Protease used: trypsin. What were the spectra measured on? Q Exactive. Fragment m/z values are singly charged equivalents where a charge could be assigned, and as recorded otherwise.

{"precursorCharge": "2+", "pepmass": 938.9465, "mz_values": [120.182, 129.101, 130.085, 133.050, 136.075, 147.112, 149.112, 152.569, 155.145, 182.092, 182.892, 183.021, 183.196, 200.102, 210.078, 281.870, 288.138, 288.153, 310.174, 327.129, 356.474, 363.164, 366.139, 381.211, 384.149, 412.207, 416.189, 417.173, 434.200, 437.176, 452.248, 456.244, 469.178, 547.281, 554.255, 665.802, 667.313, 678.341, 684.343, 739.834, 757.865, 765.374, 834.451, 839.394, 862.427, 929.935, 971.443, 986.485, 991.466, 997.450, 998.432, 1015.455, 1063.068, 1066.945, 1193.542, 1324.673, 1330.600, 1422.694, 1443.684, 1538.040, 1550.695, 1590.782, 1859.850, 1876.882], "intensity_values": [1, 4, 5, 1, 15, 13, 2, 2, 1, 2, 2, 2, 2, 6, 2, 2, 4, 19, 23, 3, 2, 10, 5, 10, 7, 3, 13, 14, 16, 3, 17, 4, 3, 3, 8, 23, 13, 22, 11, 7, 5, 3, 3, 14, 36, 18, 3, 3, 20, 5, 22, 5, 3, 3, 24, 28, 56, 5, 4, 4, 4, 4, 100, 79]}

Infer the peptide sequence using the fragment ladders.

The precursor m/z of 938.9465 at charge 2+ translates to a neutral mass of 1875.878 Da.

The y series goes from the C-terminus, and its starting value is water plus a proton (19.018):
y1 147.112: +128.094 = K
y2 310.174: +163.062 = Y
y3 381.211: +71.037 = A
y4 452.248: +71.037 = A
y6 678.341: +226.093 = a gap that fits E + P (order open)
y7 765.374: +87.033 = S
y8 862.427: +97.053 = P
y9 991.466: +129.039 = E
y? 1193.542: +202.076 = a gap that fits A + M, or C + V, or D + S, or T + T (order open)
y? 1330.600: +137.058 = H
y? 1443.684: +113.084 = L/I
Going from the last y ion to the whole peptide (MH+): 433.20 = an unresolved gap

b series, read from the N-terminus, beginning at a proton (1.007):
b2 200.102: +199.095 = a gap that fits A + Q (order open)
b3 363.164: +163.062 = Y
b4 434.200: +71.036 = A
b5 547.281: +113.081 = L/I
b6 684.343: +137.062 = H
b? 1015.455: +331.112 = an unresolved gap

Putting the steps together: (199.095 Da)YALH(202.076 Da)EPS(226.093 Da)AAYK. This is not a full sequence. Mass does not tell L from I, so L stands for either.

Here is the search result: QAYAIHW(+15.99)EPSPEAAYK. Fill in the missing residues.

199.095: QA, 199.096 by calculation
202.076: W(+15.99), 202.074 by calculation
226.093: PE, 226.095 by calculation
Peptide mass: 1875.879 Da (calculated).

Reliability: probable, 90%
Assignments:
  147.11 y1
  310.17 y2
  381.21 y3
  452.25 y4
  678.34 y6
  765.37 y7
  862.43 y8
  991.47 y9
  1193.54 y10
  1330.60 y11
  665.80 y11 2+
  1443.68 y12
  757.87 y13 2+
  839.39 y14 2+
  200.10 b2
  363.16 b3
  434.20 b4
  547.28 b5
  684.34 b6
  1015.46 b8
  129.10 y1-H2O
  130.09 y1-NH3
  182.09 b2-H2O
  416.19 b4-H2O
  417.17 b4-NH3
  667.31 b6-NH3
  997.45 b8-H2O
  998.43 b8-NH3
  739.83 b13-H2O 2+
  1550.70 b14-NH3
  929.94 parent-H2O 2+
  1876.88 parent
  469.18 internal HW(+15.99)E
  136.08 imm Y